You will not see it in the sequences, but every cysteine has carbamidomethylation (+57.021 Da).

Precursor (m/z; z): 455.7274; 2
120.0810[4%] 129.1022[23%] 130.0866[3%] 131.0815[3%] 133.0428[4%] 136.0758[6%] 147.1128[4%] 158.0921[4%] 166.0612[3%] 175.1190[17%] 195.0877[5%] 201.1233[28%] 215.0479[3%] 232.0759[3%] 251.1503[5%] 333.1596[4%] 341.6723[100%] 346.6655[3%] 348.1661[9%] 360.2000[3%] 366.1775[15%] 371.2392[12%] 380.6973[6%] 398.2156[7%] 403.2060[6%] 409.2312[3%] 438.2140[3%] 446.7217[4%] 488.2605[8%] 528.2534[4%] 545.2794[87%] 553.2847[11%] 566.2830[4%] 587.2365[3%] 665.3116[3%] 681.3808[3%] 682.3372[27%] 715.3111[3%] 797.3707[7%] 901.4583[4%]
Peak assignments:
| m/z | ion |
|---|---|
| 158.0921 | y1-NH3 |
| 175.1190 | y1 |
| 195.0877 | int. HG |
| 201.1233 | a2 |
| 251.1503 | int. LH |
| 333.1596 | b6^2 |
| 341.6723 | y6^2 |
| 348.1661 | b3-H2O |
| 360.2000 | y3 |
| 366.1775 | b3 |
| 398.2156 | y7^2 |
| 446.7217 | precursor-H2O^2 |
| 488.2605 | y4 |
| 528.2534 | y5-NH3 |
| 545.2794 | y5 |
| 682.3372 | y6 |
Likeliest peptide: DLHGQNAR, 0.99
Mods: none
Elemental formula: C36H59N15O13
Calculated mass: 909.4417 Da
Precursor error: -1.6 ppm
Bond coverage: 7 of 7
Observed mass: 909.440 Da
Cleavage: one end was not made by the enzyme

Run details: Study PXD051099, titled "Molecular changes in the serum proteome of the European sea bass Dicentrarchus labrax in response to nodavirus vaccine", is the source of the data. Species sampled: Dicentrarchus labrax. Conditions of this sample: material: blood serum. Peptides were produced with trypsin as the protease. Mass spectrometer: Orbitrap Exploris 480.